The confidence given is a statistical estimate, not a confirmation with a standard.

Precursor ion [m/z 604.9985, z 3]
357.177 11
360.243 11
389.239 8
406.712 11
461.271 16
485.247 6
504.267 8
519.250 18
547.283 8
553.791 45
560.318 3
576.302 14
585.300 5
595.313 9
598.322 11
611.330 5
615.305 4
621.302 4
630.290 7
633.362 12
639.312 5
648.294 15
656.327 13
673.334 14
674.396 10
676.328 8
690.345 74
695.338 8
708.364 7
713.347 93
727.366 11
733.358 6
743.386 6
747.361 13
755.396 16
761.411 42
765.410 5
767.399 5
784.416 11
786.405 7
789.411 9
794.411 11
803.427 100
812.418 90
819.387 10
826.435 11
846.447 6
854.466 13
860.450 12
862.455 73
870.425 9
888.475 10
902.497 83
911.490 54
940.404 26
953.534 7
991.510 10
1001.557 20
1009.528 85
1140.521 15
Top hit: [+57.0215]-KDSPLDVVVINDTGGVK
Probability: 40%
Runners-up: K[+57.0215]DSPLDVVVINDTGGVK (25%); KD[+57.0215]SPLDVVVINDTGGVK (5%)
The fragments leave the site open.
Measured neutral mass: 1811.974 Da
Annotated peaks, taking the likeliest candidate: 461.27 is y5 | 576.30 is y6 | 690.35 is y7 | 803.43 is y8 | 902.50 is y9 | 1001.56 is y10 | 598.32 is b5 | 713.35 is b6 | 357.18 is b6++ | 812.42 is b7 | 406.71 is b7++ | 911.49 is b8 | 786.41 is y8-NH3 | 695.34 is b6-H2O | 794.41 is b7-H2O

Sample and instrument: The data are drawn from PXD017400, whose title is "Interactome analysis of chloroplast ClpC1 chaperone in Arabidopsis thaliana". Source species: Arabidopsis thaliana. Recorded for this sample: material: rosette leaf, StrepTactin affinity eluate. Cleavage enzyme: trypsin. Data were collected on Q Exactive.